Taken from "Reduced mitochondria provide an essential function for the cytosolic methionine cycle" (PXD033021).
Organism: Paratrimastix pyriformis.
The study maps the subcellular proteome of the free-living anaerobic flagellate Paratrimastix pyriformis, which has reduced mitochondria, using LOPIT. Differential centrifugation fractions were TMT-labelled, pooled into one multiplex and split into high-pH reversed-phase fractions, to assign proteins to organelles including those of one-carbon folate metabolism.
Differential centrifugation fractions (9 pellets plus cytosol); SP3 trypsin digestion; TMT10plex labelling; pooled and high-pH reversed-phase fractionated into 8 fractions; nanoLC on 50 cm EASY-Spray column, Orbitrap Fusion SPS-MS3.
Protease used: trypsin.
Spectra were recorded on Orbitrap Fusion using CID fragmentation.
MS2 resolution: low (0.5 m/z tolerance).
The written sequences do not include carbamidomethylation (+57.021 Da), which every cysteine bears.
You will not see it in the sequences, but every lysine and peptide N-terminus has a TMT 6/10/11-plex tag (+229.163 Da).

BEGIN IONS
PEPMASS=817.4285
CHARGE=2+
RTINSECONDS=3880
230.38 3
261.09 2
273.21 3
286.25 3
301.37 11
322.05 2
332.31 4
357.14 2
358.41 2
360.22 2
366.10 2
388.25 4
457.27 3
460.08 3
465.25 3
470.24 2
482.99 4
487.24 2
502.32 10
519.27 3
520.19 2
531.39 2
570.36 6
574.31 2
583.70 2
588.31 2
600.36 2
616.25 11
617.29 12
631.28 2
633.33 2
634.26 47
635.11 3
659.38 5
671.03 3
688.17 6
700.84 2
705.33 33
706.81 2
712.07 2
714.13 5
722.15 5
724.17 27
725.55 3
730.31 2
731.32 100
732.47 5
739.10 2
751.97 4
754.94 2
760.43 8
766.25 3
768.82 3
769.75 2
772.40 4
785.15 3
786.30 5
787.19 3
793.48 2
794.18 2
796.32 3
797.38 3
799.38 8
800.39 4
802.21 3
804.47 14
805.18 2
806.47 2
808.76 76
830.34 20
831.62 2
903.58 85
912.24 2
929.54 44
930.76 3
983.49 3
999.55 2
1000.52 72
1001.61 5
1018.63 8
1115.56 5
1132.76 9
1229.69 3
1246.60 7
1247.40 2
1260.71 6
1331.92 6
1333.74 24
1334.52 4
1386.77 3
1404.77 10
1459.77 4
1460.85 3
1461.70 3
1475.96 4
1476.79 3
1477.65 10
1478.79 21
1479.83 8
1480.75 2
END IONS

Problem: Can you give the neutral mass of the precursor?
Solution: In daltons, 1632.842, from (m/z − 1.00728) × 2.

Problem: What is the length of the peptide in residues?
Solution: Residue count: 13.

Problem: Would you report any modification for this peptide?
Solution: No, there is none to report.

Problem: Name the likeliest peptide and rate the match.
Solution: ASNNDVVAPYAQR - 99%

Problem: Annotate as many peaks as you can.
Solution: 273.21: a1, 286.25: y2-NH3, 301.37: b1, 388.25: b2, 502.32: b3, 519.27: y4-H2O, 616.25: b4, 617.29: y5-NH3, 634.26: y5, 635.11: y5+i, 705.33: y6, 731.32: b5, 732.47: b5+i, 804.47: y7, 808.76: parent-H2O(2+), 830.34: b6, 903.58: y8, 929.54: b7, 983.49: b8-NH3, 1000.52: b8, 1018.63: y9, 1115.56: y10-NH3, 1132.76: y10, 1229.69: y11-NH3, 1246.60: y11, 1260.71: b10, 1333.74: y12, 1459.77: b12, 1460.85: b12+i

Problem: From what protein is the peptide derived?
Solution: Glutamate dehydrogenase (PAPYR_7442, A0ABQ8UCY7), residues 285 to 297.

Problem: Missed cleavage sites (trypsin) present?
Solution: There are none.